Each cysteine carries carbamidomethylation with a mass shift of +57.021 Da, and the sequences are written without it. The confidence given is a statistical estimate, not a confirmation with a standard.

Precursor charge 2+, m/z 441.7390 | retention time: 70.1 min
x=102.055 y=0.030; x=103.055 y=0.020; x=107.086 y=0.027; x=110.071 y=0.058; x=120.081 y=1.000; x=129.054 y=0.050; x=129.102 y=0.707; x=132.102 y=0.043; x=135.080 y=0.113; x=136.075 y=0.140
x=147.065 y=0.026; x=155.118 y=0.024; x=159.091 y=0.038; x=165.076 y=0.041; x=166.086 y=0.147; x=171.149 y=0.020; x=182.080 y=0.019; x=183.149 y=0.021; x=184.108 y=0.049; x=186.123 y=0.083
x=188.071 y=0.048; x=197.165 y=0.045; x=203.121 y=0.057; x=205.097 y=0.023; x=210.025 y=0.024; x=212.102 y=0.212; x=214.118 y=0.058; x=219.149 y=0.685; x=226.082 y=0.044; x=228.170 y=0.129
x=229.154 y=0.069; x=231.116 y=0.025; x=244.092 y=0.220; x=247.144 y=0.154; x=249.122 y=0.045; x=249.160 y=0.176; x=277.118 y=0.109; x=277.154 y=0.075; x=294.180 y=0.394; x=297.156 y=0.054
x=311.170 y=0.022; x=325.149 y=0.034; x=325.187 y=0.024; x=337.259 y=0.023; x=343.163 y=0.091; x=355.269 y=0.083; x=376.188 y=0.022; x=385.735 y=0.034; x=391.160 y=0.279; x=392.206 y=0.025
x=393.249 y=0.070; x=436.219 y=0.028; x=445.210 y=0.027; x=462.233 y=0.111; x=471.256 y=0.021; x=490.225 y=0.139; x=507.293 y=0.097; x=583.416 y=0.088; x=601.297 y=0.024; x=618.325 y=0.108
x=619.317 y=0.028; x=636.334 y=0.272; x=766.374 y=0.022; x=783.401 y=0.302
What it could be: {"VFENVKF": 0.99}
Elemental formula: C43H63N9O11
Theoretical neutral mass: 881.4647 Da
Bond coverage: 6 of 6
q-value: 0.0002
Source protein: Inositol polyphosphate 5-phosphatase OCRL (OCRL, Q01968)
Residues: 573-579
Species: Homo sapiens
Order taken from the database: none
Ions assigned: 102.055 = immonium E | 120.081 = immonium F | 166.086 = y1 | 186.123 = NV-28 internal | 214.118 = NV internal | 219.149 = a2 | 226.082 = EN-18 internal | 228.170 = VK internal | 244.092 = EN internal | 247.144 = b2 | 249.122 = FE-28 internal | 277.118 = FE internal | 277.154 = y2-17 | 294.180 = y2 | 325.149 = ENV-18 internal | 343.163 = ENV internal | 376.188 = b3 | 391.160 = FEN internal | 392.206 = y6^2+ | 393.249 = y3 | 462.233 = a4 | 471.256 = ENVK internal | 490.225 = b4 | 507.293 = y4 | 618.325 = y5-18 | 636.334 = y5 | 766.374 = y6-17 | 783.401 = y6

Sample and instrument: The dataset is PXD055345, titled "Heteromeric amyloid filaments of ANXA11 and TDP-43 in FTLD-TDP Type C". Derived from Homo sapiens. The enzyme used for digestion was chymotrypsin. The peptide ions were fragmented by HCD; the mass spectrometer was Q Exactive Plus.